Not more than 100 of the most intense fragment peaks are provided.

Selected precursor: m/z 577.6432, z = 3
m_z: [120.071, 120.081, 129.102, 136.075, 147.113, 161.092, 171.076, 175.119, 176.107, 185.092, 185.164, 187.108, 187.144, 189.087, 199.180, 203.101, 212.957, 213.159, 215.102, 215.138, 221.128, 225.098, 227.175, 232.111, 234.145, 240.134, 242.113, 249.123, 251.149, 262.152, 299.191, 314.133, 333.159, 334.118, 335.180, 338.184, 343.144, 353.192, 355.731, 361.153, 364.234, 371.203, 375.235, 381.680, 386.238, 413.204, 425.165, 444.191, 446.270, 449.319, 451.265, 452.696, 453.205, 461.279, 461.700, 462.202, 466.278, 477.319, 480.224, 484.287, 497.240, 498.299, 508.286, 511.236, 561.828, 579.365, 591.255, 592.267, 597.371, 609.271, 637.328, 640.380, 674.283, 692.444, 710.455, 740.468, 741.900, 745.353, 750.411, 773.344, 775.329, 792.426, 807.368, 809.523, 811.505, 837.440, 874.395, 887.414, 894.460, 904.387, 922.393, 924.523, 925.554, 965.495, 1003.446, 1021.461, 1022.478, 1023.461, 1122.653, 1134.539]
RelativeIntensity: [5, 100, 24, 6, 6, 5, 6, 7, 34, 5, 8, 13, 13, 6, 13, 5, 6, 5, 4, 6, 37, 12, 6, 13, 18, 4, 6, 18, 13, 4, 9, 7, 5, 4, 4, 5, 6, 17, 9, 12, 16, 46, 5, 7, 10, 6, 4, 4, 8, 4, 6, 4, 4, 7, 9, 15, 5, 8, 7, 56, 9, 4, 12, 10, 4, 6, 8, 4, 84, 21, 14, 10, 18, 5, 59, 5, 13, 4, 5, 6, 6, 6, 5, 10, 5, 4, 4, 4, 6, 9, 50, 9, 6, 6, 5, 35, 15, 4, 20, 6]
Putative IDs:
1) FTCKEPTDVIIIHSK - 0.99
Modifications: none
Chemical formula: C78H127N19O23S
Monoisotopic mass: 1729.9073 Da
Mass error: +0.3 ppm
Share of listed intensity explained: 73%
Bond coverage: 12 of 14
Source protein: Aminopeptidase N (ANPEP, P79098)
Location: 108-122
Organism: Bos taurus
Stretches of unproven order: C3-K4, P6-T7
Peak assignments: y1 +K = 147.113 | y2 +S = 234.145 | y3 +H = 371.203 | y4 +I = 484.287 | y5 +I = 597.371 | y5++ = 299.191 | y6 +I = 710.455 | y6++ = 355.731 | y7 +V = 809.523 | y10 +PTD = 1122.653 | y10++ = 561.828 | y13++ +CKE = 741.900 | y14++ +T = 792.426 | b2 +FT = 249.123 | b4 +CK = 480.224 | b5 +E = 609.271 | b7 +PT = 807.368 | b8 +D = 922.393 | b8++ = 461.700 | b9 +V = 1021.461 | b9++ = 511.236 | b10 +I = 1134.539 | y1-H2O = 129.102 | y3-H2O = 353.192 | y4-H2O = 466.278 | y5-H2O = 579.365 | y6-H2O = 692.444 | b3-H2O = 334.118 | b5-H2O = 591.255 | b8-H2O = 904.387 | b8-H2O++ = 452.696 | b9-H2O = 1003.446 | a2 = 221.128 | VI-CO internal = 185.164 | DV-CO internal = 187.108 | II-CO internal = 199.180 | VI internal = 213.159 | DV internal = 215.102 | HS internal = 225.098 | II internal = 227.175 | CK internal = 232.111 | IH internal = 251.149 | PTD internal = 314.133 | TCK internal = 333.159 | IHS internal = 338.184 | CKE-H2O internal = 343.144 | CKE internal = 361.153 | IIH internal = 364.234 | PTDV internal = 413.204 | IIHS internal = 451.265 | TCKE internal = 462.202 | IIIH internal = 477.319 | Imm-F = 120.081

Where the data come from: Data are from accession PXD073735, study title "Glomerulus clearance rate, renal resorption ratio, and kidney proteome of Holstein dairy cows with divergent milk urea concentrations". Species of origin: Bos taurus. Experimental condition: strain: German Holstein; material: kidney cortex and medulla; medium: total mixed ration, 15% crude protein. Enzymatic digestion was performed using trypsin. The mass spectrometer used for acquisition was Q Exactive HF.